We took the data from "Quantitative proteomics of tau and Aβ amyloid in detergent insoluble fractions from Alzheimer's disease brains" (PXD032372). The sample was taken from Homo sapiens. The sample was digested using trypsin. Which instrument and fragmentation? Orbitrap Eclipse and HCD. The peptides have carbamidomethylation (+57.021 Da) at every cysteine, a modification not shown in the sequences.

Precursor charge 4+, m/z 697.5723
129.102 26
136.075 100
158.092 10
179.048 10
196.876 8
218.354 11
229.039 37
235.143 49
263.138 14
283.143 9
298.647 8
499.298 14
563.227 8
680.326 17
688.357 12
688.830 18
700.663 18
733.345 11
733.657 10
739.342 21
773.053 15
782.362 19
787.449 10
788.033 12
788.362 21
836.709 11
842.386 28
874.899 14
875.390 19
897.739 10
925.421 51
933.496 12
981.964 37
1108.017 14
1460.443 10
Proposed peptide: VYYFN(deam)HITNASQWERPSGNSSSGGK
Conf.: moderate
Neutral mass: 2786.260 Da
Assignments: y1-H2O at 129.102; imm. Y at 136.075; a2 at 235.143; b2 at 263.138; YFN(deam)H internal at 563.227; y20 3+ at 700.663; y15 2+ at 782.362; y22 3+ at 788.033; y22 3+ iso1 at 788.362; y23 3+ at 842.386; y17 2+ at 874.899; y18 2+ at 925.421; y19 2+ at 981.964; y21 2+ at 1108.017